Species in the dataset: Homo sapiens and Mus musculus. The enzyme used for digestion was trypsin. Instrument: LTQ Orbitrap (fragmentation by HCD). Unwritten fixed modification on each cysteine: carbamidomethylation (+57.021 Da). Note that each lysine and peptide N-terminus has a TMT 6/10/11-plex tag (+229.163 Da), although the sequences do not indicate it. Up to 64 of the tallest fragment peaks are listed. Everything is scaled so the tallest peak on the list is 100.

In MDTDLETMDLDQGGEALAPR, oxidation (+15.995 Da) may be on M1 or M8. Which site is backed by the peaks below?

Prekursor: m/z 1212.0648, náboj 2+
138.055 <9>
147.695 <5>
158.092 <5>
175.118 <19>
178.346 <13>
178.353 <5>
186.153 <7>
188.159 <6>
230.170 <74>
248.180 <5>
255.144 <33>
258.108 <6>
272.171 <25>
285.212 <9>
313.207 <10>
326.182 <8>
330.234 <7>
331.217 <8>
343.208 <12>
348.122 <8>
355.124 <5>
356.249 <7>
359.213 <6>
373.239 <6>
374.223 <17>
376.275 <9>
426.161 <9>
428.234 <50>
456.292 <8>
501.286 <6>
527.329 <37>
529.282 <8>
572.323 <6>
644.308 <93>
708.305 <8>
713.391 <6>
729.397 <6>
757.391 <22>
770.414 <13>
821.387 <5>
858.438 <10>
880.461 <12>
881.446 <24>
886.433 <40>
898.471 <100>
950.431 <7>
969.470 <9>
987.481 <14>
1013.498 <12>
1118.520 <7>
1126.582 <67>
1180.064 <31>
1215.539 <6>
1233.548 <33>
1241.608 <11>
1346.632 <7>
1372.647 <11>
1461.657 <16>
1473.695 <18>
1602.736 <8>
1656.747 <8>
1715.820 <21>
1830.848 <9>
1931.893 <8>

y13 at 1372.647, y14 at 1473.695 and y16 at 1715.820 will fit M1 but will not fit M8. It is on M1, making the peptide M(+15.99)DTDLETMDLDQGGEALAPR.

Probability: 0.99
Peaks accounted for: 158.092: y1-NH3; 175.118: y1; 230.170: cleaved tag; 255.144: y2-NH3; 258.108: GEA internal; 272.171: y2; 326.182: y3-NH3; 343.208: y3; 348.122: TMD internal; 428.234: b2-CH4SO; 456.292: y4; 527.329: y5; 529.282: b3-CH4SO; 644.308: b4-CH4SO; 708.305: b4; 713.391: y7; 757.391: b5-CH4SO; 770.414: y8; 821.387: b5; 880.461: y9-H2O; 881.446: y9-NH3; 886.433: b6-CH4SO; 898.471: y9; 950.431: b6; 987.481: b7-CH4SO; 1013.498: y10; 1118.520: b8-CH4SO; 1126.582: y11; 1180.064: prec-CH4SO++; 1233.548: b9-CH4SO; 1241.608: y12; 1346.632: b10-CH4SO; 1372.647: y13; 1461.657: b11-CH4SO; 1473.695: y14; 1602.736: y15; 1715.820: y16; 1830.848: y17; 1931.893: y18